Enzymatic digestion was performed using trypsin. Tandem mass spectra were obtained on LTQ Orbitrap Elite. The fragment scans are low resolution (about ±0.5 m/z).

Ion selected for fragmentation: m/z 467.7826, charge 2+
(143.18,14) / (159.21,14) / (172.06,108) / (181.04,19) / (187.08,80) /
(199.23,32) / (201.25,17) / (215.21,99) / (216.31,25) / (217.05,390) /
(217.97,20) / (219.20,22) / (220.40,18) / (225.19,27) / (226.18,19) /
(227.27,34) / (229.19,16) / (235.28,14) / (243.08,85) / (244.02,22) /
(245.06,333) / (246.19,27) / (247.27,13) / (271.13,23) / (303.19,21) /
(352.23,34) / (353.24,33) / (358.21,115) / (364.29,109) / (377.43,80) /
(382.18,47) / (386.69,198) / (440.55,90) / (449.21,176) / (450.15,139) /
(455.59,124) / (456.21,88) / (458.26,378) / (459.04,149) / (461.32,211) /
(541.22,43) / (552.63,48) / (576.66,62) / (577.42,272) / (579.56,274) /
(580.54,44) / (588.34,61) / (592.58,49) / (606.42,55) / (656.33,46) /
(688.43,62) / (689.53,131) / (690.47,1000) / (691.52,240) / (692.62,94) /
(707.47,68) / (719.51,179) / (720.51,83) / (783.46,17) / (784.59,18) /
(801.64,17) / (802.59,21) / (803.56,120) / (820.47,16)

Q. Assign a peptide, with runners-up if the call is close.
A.
1. MLLSLPEK(+4) (fairly confident)

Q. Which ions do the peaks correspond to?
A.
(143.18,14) none / (159.21,14) none / (172.06,108) none / (181.04,19) none / (187.08,80) none /
(199.23,32) none / (201.25,17) none / (215.21,99) none / (216.31,25) none / (217.05,390) a2 /
(217.97,20) none / (219.20,22) none / (220.40,18) none / (225.19,27) none / (226.18,19) none /
(227.27,34) b2-H2O / (229.19,16) none / (235.28,14) none / (243.08,85) none / (244.02,22) none /
(245.06,333) b2 / (246.19,27) none / (247.27,13) none / (271.13,23) none / (303.19,21) none /
(352.23,34) none / (353.24,33) none / (358.21,115) b3 / (364.29,109) none / (377.43,80) none /
(382.18,47) none / (386.69,198) none / (440.55,90) none / (449.21,176) none / (450.15,139) none /
(455.59,124) none / (456.21,88) none / (458.26,378) none / (459.04,149) none / (461.32,211) none /
(541.22,43) none / (552.63,48) none / (576.66,62) none / (577.42,272) y5 / (579.56,274) none /
(580.54,44) none / (588.34,61) none / (592.58,49) none / (606.42,55) none / (656.33,46) none /
(688.43,62) none / (689.53,131) none / (690.47,1000) y6 / (691.52,240) y6+i / (692.62,94) none /
(707.47,68) none / (719.51,179) none / (720.51,83) none / (783.46,17) none / (784.59,18) none /
(801.64,17) none / (802.59,21) none / (803.56,120) y7 / (820.47,16) none

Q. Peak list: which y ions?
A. y5, y6 and y7.